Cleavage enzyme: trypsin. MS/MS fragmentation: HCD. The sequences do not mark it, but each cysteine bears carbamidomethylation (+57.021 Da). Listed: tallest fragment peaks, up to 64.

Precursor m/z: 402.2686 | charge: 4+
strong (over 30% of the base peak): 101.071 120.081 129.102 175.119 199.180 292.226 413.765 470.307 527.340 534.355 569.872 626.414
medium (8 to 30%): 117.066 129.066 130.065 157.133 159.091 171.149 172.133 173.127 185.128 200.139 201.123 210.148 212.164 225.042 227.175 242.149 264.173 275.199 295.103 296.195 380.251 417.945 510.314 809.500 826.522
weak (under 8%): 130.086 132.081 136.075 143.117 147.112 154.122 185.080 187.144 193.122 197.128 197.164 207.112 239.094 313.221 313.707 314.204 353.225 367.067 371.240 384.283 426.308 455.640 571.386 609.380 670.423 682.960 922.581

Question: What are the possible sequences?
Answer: GAIILAKLSIVPVRR (very high)

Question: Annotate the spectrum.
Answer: a2 101.071, b2 129.066, int(AI-CO) 157.133, int(LS-CO) 173.127, y1 175.119, int(AI) 185.128, int(VP) 197.128, int(II-CO) 199.180, int(AK) 200.139, int(LS) 201.123, int(II) 227.175, b3 242.149, y4++ 264.173, int(VPV) 296.195, int(LAK) 313.221, y5++ 313.707, int(PVR) 353.225, y10+++ 380.251, y7++ 413.765, y11+++ 417.945, int(ILAK) 426.308, y12+++ 455.640, y8++ 470.307, y4-NH3 510.314, y4 527.340, y9++ 534.355, y10++ 569.872, y5-NH3 609.380, y5 626.414, y12++ 682.960, y7-NH3 809.500, y7 826.522, y8-NH3 922.581

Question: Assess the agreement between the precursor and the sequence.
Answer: We calculate m/z 402.2686, so the error is -0.1 ppm.

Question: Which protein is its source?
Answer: Small ribosomal subunit protein uS5 (RPS2, P15880), residues 153 to 167.